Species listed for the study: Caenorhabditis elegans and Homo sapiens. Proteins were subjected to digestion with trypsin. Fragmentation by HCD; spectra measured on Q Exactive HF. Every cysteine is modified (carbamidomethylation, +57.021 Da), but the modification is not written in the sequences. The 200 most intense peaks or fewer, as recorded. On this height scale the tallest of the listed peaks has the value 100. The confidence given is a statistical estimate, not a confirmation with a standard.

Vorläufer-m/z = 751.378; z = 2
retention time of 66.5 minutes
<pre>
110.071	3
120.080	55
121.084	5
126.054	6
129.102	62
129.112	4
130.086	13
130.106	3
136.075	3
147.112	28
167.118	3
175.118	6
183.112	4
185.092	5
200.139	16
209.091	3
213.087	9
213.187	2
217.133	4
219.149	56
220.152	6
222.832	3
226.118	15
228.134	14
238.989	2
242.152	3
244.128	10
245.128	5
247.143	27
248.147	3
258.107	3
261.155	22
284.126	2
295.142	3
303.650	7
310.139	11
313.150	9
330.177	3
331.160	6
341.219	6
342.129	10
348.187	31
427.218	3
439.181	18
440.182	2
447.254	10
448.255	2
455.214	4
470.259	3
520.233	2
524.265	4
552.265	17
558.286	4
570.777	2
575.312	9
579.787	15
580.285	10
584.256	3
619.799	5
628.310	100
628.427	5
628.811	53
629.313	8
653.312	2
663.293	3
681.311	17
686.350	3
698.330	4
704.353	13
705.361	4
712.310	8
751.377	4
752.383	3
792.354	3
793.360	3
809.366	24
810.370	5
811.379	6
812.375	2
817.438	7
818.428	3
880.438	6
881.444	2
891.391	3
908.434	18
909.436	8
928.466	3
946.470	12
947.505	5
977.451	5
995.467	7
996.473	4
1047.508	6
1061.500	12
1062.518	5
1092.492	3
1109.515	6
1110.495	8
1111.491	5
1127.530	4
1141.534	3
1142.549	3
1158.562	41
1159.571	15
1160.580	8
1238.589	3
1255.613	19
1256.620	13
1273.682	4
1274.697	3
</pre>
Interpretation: VFPPDEIEQVSNK
ID confidence: high
Runners-up: -
Calculated mass: 1500.7460 Da
Share of listed intensity explained: 75%
Cleavages seen: 10 of 12
Protein: Mitochondrial carrier homolog 1 (MTCH1, Q9NZJ7)
Residues: 172-184
Organism: Homo sapiens
Order not shown by the fragments: V1-F2, D5-E6
Fragment annotation: 628.310 y11++, 129.102 y1-H2O, 219.149 a2, 120.080 immonium F, 628.811 y11++ M+1, 1158.562 y10, 348.187 y3, 147.112 y1, 247.143 b2, 261.155 y2, 1255.613 y11, 439.181 internal-PPDE, 552.265 internal-PPDEI, 681.311 internal-PPDEIE, 200.139 internal-QV-CO, 579.787 y10++, 1159.571 y10 M+1, 228.134 internal-QV, 704.353 y6, 130.086 y1-NH3, 1256.620 y11 M+1, 1061.500 y9, 310.139 internal-PPD, 342.129 internal-PDE, 244.128 y2-NH3, 447.254 y4, 580.285 y10++ M+1, 213.087 internal-PD, 575.312 y5, 1160.580 y10 M+2, 629.313 y11++ M+2, 712.310 internal-PDEIEQ, 817.438 y7, 331.160 y3-NH3, 220.152 a2 M+1, 619.799 y11-NH3++, 121.084 immonium F M+1, 245.128 internal-FP, 185.092 internal-PD-CO, 705.361 y6 M+1, 217.133 internal-FP-CO, 558.286 y5-NH3, 455.214 internal-PDEI, 751.377 p++, 1238.589 y11-NH3, 686.350 y6-H2O, 584.256 internal-PDEIE, 928.466 y8-H2O, 248.147 b2 M+1, 470.259 internal-IEQV, 1141.534 y10-NH3, 130.106 y1-H2O M+1, 330.177 y3-H2O, 258.107 internal-EQ, 570.777 y10-H2O++, 448.255 y4 M+1, 440.182 internal-PPDE M+1